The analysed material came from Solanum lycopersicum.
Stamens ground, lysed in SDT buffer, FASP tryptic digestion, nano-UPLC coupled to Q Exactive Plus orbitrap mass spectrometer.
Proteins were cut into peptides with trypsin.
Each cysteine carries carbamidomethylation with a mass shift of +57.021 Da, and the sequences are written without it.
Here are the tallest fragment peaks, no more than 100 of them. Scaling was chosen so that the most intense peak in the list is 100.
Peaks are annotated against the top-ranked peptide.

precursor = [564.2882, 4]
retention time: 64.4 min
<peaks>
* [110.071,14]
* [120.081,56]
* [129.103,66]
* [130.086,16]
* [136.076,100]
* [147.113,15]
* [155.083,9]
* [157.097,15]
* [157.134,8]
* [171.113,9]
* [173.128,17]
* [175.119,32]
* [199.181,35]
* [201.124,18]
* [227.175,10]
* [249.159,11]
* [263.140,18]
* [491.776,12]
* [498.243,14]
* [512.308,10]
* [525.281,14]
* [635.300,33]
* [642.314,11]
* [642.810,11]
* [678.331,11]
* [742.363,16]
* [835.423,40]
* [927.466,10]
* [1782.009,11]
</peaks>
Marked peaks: 175.119 y1 | 498.243 y4 | 635.300 y5 | 835.423 y7 | 525.281 y9^2 | 642.314 y11^2 | 227.175 b2 | 512.308 b5 | 199.181 a2 | 129.103 internal-GV-CO | 157.097 internal-GV | 171.113 internal-IG | 173.128 internal-LS-CO | 201.124 internal-LS | 110.071 immonium H | 136.076 immonium Y | 642.810 y11^2 iso1
Candidate: IIGVEPYGAASM(ox)TLSLHEGHR
Match confidence: highly likely
Mods: oxidation on M12
Molecular formula: C98H156N28O31S
Mass error: +1.1 ppm
Protein: Threonine dehydratase 2 biosynthetic, chloroplastic (TD2, P25306)
Location: 290-310
Observed mass: 2253.124 Da
Order not shown by the fragments: G3-E5, P6-A10, S11-M12, T13-L14, S15-L16, E18-H20